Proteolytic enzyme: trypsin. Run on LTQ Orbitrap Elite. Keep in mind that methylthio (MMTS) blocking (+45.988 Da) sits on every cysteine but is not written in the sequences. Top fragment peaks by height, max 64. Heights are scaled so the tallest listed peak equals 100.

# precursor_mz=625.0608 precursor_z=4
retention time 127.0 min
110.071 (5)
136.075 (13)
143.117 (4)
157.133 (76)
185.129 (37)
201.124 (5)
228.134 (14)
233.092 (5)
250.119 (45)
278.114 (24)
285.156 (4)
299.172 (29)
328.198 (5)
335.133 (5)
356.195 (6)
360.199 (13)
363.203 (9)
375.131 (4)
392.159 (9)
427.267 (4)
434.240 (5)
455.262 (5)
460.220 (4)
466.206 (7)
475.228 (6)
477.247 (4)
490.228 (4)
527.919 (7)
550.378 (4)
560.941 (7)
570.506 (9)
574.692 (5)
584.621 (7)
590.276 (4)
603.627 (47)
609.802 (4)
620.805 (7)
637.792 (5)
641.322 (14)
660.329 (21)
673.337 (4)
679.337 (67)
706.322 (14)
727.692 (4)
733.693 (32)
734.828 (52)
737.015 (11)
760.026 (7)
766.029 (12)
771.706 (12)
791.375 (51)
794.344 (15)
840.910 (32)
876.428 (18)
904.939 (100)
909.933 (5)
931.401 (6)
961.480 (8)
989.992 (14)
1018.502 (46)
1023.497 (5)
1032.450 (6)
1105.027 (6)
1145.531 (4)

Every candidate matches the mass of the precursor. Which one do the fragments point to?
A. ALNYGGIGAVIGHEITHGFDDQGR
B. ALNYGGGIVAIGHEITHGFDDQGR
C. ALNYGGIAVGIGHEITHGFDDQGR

Result: A, ALNYGGIGAVIGHEITHGFDDQGR.

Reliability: almost certain
Explained peaks: 110.071 Imm-H, 136.075 Imm-Y, 157.133 a2+, 185.129 b2+, 228.134 internal LN, 250.119 internal NY-CO, 278.114 internal NY, 285.156 internal GGIG, 299.172 b3+, 335.133 internal NYG, 360.199 y3+, 392.159 internal NYGG, 466.206 y8++, 475.228 y4+, 490.228 y13+++, 527.919 y14+++, 560.941 y15+++, 584.621 y16+++, 603.627 y17+++, 620.805 prec-NH3++++, 637.792 y11++, 641.322 y18+++, 660.329 y19+++, 679.337 y20+++, 706.322 y12++, 733.693 y21+++, 734.828 y13++, 771.706 y22+++, 791.375 y14++, 794.344 y7+, 840.910 y15++, 876.428 y16++, 904.939 y17++, 931.401 y8+, 961.480 y18++, 989.992 y19++, 1018.502 y20++, 1032.450 y9+, 1145.531 y10+